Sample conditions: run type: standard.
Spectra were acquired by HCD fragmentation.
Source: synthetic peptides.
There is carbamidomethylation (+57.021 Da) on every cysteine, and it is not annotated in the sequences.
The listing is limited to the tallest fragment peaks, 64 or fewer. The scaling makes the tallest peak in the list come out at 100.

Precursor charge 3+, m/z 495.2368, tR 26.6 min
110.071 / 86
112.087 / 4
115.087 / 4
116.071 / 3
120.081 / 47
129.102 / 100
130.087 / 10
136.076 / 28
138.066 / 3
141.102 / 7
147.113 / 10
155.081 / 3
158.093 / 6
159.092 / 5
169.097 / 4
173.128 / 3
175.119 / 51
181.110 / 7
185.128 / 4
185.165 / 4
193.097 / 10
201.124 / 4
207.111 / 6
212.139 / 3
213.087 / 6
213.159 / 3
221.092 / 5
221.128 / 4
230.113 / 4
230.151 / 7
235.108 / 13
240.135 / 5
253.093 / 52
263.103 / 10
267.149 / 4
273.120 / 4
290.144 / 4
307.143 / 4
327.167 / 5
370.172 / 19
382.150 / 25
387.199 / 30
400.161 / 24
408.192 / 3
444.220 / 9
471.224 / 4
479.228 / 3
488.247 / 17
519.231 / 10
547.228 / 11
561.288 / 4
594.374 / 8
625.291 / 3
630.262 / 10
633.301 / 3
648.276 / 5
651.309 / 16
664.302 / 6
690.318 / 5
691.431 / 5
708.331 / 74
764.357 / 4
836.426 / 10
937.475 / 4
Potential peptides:
  HDFFTKGYTPDR [near certain, 99%]
Mods: none
Elemental formula: C68H94N18O20
Matched intensity: 71%
Bond coverage: 10 of 11
Observed mass: 1482.689 Da
Peak identities: 110.071: imm(H); 112.087: imm(R-NH3); 120.081: imm(F); 136.076: imm(Y); 158.093: y1-NH3; 175.119: y1; 193.097: internal-GY-CO; 212.139: internal-TK-H2O; 213.087: internal-PD; 221.092: internal-GY; 230.151: internal-TK; 235.108: internal-DF-CO; 253.093: b2; 263.103: internal-DF; 273.120: y2-NH3; 290.144: y2; 370.172: y3-NH3; 382.150: b3-H2O; 387.199: y3; 400.161: b3; 408.192: b7-H2O(2+); 471.224: y4-NH3; 488.247: y4; 519.231: a4; 547.228: b4; 630.262: b5-H2O; 633.301: y5-H2O; 648.276: b5; 651.309: y5; 690.318: y6-H2O; 708.331: y6; 836.426: y7; 937.475: y8